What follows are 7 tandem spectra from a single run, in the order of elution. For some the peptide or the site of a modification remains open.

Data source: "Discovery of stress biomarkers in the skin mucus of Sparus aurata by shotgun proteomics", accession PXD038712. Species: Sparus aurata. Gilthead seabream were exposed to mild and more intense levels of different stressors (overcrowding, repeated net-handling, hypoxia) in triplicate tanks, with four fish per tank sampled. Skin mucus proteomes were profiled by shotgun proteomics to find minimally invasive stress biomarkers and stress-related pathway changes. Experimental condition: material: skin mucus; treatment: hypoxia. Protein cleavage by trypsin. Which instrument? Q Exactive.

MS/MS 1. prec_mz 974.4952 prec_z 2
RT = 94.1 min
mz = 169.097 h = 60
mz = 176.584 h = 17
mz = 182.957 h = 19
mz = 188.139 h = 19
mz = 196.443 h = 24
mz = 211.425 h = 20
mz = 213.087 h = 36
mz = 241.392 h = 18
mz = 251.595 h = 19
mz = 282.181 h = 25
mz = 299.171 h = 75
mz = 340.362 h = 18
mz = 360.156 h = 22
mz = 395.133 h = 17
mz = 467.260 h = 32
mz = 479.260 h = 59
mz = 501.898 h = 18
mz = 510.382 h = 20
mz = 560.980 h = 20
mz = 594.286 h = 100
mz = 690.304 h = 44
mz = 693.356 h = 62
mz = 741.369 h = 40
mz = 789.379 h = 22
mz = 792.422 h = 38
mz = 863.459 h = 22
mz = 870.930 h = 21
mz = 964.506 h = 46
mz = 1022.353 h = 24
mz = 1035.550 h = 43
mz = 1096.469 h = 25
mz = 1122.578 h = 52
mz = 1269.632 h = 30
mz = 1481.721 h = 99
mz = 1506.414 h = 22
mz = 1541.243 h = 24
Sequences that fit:
* IGQPAPDFSATAVVN(deam)GQFK 99%
Modified residues: deamidation on N15; Molecular formula: C88H134N22O28; Monoisotopic mass: 1946.9738 Da; Matched intensity: 65%; Protein: Peroxiredoxin-1 (prdx2, A0A671XQC7); Position in protein: 8-26; Protein's organism: Sparus aurata; Observed mass: 1946.976 Da; Residues the ladder does not order: I1-Q3, P4-A5, P6-D7, G16-K19
Fragment assignments: 169.097 is int PA; 213.087 is int PD; 299.171 is b3; 360.156 is int PDF; 467.260 is b5; 479.260 is y4; 594.286 is y5; 693.356 is y6; 741.369 is y14(2+); 792.422 is y7; 863.459 is y8; 964.506 is y9; 1035.550 is y10; 1122.578 is y11; 1269.632 is y12; 1481.721 is y14

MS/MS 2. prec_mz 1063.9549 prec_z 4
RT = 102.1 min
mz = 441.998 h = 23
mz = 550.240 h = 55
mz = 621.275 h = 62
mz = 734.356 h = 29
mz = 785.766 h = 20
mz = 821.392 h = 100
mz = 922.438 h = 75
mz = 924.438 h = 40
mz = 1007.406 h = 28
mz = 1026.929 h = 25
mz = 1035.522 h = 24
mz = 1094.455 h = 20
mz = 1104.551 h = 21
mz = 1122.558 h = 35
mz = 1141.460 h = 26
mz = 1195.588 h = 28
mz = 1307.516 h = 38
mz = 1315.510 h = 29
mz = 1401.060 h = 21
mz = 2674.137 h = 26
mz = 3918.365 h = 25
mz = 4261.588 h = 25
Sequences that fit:
* RADFC(cam)PMEC(cam)PANSHYTLC(cam)ATSC(cam)PATC(cam)ASLTSLATC(cam)NR as its M+1 isotope 90%
Modified residues: carbamidomethylation on C5, carbamidomethylation on C9, carbamidomethylation on C18, carbamidomethylation on C22, carbamidomethylation on C26 and carbamidomethylation on C35; Molecular formula: C171H271N53O60S7; Monoisotopic mass: 4250.7829 Da; Matched intensity: 62%; Protein: Fc gamma binding protein (FCGBP, A0A671TVG4); Position in protein: 2267-2303; Protein's organism: Sparus aurata; Observed mass: 4251.790 Da (M+1 peak); Residues the ladder does not order: R1-E8, C9-A19, T20-C22, P23-A27, T34-R37
Fragment assignments: 550.240 is y4; 621.275 is y5; 734.356 is y6; 821.392 is y7; 922.438 is y8; 1007.406 is b8; 1035.522 is y9; 1104.551 is y10-H2O; 1122.558 is y10; 1141.460 is b19(2+); 1315.510 is b22(2+)

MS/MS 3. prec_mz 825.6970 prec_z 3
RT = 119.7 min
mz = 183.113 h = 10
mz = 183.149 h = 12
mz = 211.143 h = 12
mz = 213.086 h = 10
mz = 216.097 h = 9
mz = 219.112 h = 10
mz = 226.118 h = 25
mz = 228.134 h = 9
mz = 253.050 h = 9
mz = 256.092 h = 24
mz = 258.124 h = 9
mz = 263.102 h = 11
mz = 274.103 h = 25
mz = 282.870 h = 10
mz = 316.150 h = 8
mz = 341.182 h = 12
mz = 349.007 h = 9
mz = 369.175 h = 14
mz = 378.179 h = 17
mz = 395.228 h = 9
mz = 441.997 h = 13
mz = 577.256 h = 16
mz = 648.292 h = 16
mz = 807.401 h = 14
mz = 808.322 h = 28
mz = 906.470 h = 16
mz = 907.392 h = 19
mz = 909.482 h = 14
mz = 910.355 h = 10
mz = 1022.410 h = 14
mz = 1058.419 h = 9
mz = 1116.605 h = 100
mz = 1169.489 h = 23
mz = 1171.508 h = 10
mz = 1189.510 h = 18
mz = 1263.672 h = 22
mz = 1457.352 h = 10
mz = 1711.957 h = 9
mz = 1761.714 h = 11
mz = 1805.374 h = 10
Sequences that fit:
* LNPQPYFADC(cam)VFDVC(cam)ASNGDGK as its M+1 isotope 90%
Modified residues: carbamidomethylation on C10 and carbamidomethylation on C15; Molecular formula: C107H156N28O36S2; Monoisotopic mass: 2473.0678 Da; Matched intensity: 22%; Protein: Fc gamma binding protein (FCGBP, A0A671TVG4); Position in protein: 1417-1438; Protein's organism: Sparus aurata; Observed mass: 2474.069 Da (M+1 peak); Residues the ladder does not order: L1-N2, P3-Y6, F7-V11, S17-K22
Fragment assignments: 228.134 is b2; 577.256 is y6; 648.292 is y7; 808.322 is y8; 907.392 is y9; 1022.410 is y10; 1169.489 is y11; 1761.714 is y16

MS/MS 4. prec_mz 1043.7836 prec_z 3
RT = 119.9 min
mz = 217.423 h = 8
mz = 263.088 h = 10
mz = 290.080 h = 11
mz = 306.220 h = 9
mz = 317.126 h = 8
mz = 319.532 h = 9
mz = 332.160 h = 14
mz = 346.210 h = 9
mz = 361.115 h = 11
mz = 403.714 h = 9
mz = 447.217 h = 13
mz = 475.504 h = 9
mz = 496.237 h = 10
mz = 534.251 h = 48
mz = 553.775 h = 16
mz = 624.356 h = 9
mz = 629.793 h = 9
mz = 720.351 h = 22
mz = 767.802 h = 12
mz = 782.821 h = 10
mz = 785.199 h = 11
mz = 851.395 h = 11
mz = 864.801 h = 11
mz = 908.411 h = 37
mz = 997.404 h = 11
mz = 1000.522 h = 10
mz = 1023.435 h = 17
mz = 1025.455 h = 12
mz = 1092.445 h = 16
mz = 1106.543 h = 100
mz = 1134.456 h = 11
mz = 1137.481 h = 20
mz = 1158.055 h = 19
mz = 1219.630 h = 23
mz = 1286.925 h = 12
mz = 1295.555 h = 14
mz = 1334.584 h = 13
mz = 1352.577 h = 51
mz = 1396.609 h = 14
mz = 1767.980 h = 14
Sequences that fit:
* VSYASDGLDGMAGSFYGVGGTNN(deam)GMSVSGNEK 90%
Modified residues: deamidation on N23; Molecular formula: C130H197N35O51S2; Monoisotopic mass: 3128.3339 Da; Matched intensity: 39%; Protein: Keratin 97 (LOC115578798, A0A671TRP5); Position in protein: 38-69; Protein's organism: Sparus aurata; Observed mass: 3128.329 Da; Residues the ladder does not order: V1-D9, G10-V18, G20-T21, N23-G24, S26-V27, G29-K32
Fragment assignments: 317.126 is int GMAG; 332.160 is b3-H2O; 447.217 is y4; 534.251 is y5; 720.351 is y7; 851.395 is y8; 908.411 is b9; 1023.435 is y10; 1137.481 is y11; 1295.555 is y13; 1334.584 is y14-H2O; 1352.577 is y14

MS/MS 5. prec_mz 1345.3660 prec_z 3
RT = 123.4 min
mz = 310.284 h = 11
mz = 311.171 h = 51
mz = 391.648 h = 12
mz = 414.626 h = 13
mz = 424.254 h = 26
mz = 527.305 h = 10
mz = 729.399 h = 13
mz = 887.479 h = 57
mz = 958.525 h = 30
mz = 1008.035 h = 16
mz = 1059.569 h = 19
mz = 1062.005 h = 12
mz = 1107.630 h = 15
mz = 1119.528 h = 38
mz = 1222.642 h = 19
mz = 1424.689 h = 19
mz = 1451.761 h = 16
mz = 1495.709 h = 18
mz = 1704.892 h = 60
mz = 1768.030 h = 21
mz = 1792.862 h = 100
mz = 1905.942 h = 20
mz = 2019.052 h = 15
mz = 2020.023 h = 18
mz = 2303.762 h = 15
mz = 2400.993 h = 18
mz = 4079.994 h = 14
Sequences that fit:
* GTAIQIRGPNVNTEGPVPNVILPEAASDYTAPEINSSIK as its M+1 isotope 90%
Modified residues: none; Molecular formula: C176H286N48O60; Monoisotopic mass: 4032.0804 Da; Matched intensity: 71%; Protein: AHNAK nucleoprotein (AHNAK, A0A671VWS5); Position in protein: 447-485; Protein's organism: Sparus aurata; Observed mass: 4033.076 Da (M+1 peak); Residues the ladder does not order: G1-V11, N12-E14, G15-V17, P18-V20, P23-A25, S27-D28, P32-K39
Fragment assignments: 311.171 is int PNV; 424.254 is int PNVI; 887.479 is y8; 958.525 is y9; 1008.035 is b20(2+); 1059.569 is y10; 1107.630 is b11; 1222.642 is y11; 1424.689 is y13; 1451.761 is b14; 1495.709 is y14; 1704.892 is b17; 1792.862 is y17; 1905.942 is y18; 2019.052 is y19

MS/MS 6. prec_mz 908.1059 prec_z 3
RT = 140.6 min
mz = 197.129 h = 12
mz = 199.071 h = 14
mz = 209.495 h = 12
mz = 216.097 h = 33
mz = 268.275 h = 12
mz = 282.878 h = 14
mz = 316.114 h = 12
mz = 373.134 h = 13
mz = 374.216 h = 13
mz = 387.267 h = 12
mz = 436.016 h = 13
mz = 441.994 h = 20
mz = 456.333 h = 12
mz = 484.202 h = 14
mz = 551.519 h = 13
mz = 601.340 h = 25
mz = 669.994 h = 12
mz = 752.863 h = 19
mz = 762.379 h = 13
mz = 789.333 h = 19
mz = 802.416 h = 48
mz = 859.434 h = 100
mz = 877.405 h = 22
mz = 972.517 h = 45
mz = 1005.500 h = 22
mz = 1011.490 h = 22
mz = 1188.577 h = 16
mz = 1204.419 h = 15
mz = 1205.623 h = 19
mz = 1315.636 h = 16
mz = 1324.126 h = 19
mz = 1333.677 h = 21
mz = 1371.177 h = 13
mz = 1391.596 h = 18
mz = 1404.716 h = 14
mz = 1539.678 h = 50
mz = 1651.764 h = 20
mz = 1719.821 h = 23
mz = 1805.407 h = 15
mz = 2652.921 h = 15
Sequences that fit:
* SQNEELTSLADEAQSLKDEMDVLR as its M+1 isotope 90%
Modified residues: none; Molecular formula: C111H185N31O46S; Monoisotopic mass: 2720.2811 Da; Matched intensity: 26%; Protein: Protein Hook homolog 3 (HOOK3, A0A671XCD0); Position in protein: 305-328; Protein's organism: Sparus aurata; Observed mass: 2721.296 Da (M+1 peak); Residues the ladder does not order: S1-Q2, N3-L9, A10-E12, S15-L16, E19-D21, V22-R24
Fragment assignments: 199.071 is b2-NH3; 216.097 is b2; 316.114 is int ADE; 373.134 is int NEE; 387.267 is y3; 762.379 is y6; 877.405 is y7; 1005.500 is y8; 1205.623 is y10; 1333.677 is y11; 1404.716 is y12; 1719.821 is y15

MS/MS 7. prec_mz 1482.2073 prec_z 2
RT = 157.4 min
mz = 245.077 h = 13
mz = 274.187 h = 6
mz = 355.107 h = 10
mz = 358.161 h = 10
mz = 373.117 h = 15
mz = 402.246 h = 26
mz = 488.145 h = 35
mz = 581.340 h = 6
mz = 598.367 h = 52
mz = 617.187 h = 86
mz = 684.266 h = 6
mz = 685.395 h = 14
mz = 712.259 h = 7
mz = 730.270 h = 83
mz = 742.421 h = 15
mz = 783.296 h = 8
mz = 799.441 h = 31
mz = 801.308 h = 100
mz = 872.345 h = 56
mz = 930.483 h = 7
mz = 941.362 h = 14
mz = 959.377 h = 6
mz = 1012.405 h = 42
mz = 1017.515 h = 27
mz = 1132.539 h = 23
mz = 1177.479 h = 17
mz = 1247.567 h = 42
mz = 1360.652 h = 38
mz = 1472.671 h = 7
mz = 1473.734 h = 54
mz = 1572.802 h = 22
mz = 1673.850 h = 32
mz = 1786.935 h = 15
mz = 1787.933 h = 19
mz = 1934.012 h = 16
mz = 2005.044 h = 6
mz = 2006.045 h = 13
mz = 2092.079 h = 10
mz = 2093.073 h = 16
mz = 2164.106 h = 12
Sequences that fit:
* C(cam)TQ(-nh3)DELAASAFLTVLLDDSMGGSPVQVR 75%
Observed mass: 2962.400 Da
Fragment assignments: 245.077 is int DE; 274.187 is y2; 355.107 is b3-H2O; 358.161 is int DEL; 373.117 is b3; 402.246 is y3; 488.145 is b4; 581.340 is y5-NH3; 598.367 is y5; 617.187 is b5; 685.395 is y6; 712.259 is b6-H2O; 730.270 is b6; 742.421 is y7; 783.296 is b7-H2O; 799.441 is y8; 801.308 is b7; 872.345 is b8; 930.483 is y9; 941.362 is b9-H2O; 959.377 is b9; 1012.405 is b10-H2O; 1017.515 is y10; 1132.539 is y11; 1177.479 is b11; 1247.567 is y12; 1360.652 is y13; 1472.671 is b14-H2O; 1473.734 is y14; 1572.802 is y15; 1673.850 is y16; 1786.935 is y17; 1787.933 is y17 M+1; 1934.012 is y18; 2005.044 is y19; 2006.045 is y19 M+1; 2092.079 is y20; 2093.073 is y20 M+1